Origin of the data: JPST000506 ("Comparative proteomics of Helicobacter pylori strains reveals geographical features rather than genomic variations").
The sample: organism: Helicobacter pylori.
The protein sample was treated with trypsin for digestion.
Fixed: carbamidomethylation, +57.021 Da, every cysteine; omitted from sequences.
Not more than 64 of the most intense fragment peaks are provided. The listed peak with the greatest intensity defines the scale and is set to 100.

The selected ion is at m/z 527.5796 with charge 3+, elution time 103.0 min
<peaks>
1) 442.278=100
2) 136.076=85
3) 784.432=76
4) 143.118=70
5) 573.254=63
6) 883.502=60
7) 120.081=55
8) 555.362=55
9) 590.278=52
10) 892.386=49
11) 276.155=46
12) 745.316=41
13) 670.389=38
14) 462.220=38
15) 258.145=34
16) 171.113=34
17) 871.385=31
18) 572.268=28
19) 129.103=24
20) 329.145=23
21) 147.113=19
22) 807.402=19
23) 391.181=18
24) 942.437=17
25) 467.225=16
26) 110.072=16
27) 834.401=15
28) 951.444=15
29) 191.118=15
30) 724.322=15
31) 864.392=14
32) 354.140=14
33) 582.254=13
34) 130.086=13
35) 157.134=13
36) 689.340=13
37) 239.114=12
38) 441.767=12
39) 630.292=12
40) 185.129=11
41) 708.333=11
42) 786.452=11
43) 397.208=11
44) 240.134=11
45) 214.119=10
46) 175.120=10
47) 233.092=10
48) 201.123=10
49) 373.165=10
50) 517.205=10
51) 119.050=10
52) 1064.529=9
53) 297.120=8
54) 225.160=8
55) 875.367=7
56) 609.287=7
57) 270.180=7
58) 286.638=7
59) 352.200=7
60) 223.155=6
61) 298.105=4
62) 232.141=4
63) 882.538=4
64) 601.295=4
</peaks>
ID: YDTHIDFVQADEK
How sure: 99%
Formula: C70H101N17O25; Calculated mass: 1579.7155 Da; Precursor error: +1.0 ppm; Share of listed intensity explained: 48%; Backbone bonds with an ion: 10 of 12; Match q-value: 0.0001; Taxon: Helicobacter pylori; Residues the ladder does not order: Y1-T3
Peak annotations:
147.113,y1
276.155,y2
391.181,y3
462.220,y4
590.278,y5
951.444,y8
1064.529,y9
601.295,y10++
517.205,b4
630.292,b5
745.316,b6
373.165,b6++
892.386,b7
129.103,y1-H2O
130.086,y1-NH3
258.145,y2-H2O
572.268,y5-H2O
573.254,y5-NH3
286.638,y5-H2O++
467.225,y8-H2O++
864.392,a7
239.114,int(TH)
352.200,int(THI)
354.140,int(DTH)
110.072,imm. H
120.081,imm. F
136.076,imm. Y